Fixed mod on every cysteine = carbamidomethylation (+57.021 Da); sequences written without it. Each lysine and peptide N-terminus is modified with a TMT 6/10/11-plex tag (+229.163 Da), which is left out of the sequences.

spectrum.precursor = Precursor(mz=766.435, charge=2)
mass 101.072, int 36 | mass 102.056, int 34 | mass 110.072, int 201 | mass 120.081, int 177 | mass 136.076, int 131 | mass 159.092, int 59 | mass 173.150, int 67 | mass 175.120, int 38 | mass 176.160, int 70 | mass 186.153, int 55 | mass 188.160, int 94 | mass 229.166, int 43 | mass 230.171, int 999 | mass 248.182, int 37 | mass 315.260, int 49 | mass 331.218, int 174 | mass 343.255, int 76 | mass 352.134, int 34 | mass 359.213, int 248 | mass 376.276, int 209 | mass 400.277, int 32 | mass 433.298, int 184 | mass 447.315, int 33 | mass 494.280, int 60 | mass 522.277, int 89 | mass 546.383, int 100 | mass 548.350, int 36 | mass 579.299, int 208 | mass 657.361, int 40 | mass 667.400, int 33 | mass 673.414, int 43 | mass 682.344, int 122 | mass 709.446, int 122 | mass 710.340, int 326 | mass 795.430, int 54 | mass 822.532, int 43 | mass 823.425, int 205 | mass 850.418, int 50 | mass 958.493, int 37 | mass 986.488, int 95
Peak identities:
376.276 y1
433.298 y2
546.383 y3
709.446 y4
822.532 y5
359.213 b1
522.277 b2
579.299 b3
710.340 b4
823.425 b5
986.488 b6
331.218 a1
494.280 a2
682.344 a4
795.430 a5
958.493 a6
352.134 internal YGM
102.056 imm(E)
136.076 imm(Y)
230.171 tag ion
Candidate sequences:
  EYGMIYLGK	99%
PTMs: only the fixed ones
Chemical formula: C66[13C]8H116N12[15N]2O18S
Intensity explained: 73%
Bond coverage: 8 of 8
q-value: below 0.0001
Species: Mus musculus
Neutral mass: 1530.855 Da

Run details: This one is from Mus musculus. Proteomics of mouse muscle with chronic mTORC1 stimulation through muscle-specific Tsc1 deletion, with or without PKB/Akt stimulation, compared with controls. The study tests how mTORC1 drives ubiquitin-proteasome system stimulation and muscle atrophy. The sample: material: skeletal muscle. The protease used was trypsin. Run on Q Exactive HF.